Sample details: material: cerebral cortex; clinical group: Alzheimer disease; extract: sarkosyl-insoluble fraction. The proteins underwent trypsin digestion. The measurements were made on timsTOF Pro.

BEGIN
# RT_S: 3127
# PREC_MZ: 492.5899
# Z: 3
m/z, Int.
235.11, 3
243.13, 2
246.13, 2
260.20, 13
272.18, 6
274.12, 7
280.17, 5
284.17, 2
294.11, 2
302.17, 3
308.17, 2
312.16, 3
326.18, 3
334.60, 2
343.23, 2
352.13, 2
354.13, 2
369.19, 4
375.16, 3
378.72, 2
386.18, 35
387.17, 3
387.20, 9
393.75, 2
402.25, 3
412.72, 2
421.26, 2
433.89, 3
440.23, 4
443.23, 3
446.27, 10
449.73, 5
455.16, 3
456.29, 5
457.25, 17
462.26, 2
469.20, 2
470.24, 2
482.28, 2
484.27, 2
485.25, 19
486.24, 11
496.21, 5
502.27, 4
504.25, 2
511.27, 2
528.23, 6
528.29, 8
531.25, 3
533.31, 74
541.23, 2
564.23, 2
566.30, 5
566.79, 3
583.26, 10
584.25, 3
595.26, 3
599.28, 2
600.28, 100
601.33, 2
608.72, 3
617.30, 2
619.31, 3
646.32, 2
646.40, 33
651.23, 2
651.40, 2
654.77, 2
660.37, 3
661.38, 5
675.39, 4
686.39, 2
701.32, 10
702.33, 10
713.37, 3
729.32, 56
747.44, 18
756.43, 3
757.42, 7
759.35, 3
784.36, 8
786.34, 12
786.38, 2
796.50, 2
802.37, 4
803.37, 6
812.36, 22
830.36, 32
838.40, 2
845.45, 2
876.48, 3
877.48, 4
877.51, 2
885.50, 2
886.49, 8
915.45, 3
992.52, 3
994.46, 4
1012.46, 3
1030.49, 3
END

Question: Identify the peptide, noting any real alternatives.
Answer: NRDVDETISWIK (99%)

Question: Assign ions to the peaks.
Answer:
* 243.13 = b4^2
* 260.20 = y2
* 274.12 = int. SW
* 302.17 = int. TIS
* 369.19 = int. ISW-18
* 386.18 = b3
* 387.20 = int. ISW
* 446.27 = y3
* 457.25 = a4
* 485.25 = b4
* 533.31 = y4
* 583.26 = b5-17
* 600.28 = b5
* 646.40 = y5
* 701.32 = a6
* 729.32 = b6
* 747.44 = y6
* 802.37 = a7
* 812.36 = b7-18
* 830.36 = b7
* 876.48 = y7
* 1012.46 = b9-18
* 1030.49 = b9

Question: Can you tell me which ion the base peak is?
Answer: The peak at m/z 600.28 is b5: the first 5 residues (NRDVD), charge 1+.

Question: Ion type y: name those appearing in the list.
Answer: y2, y3, y4, y5, y6 and y7.

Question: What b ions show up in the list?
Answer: b3, b4, b5, b6, b7 and b9.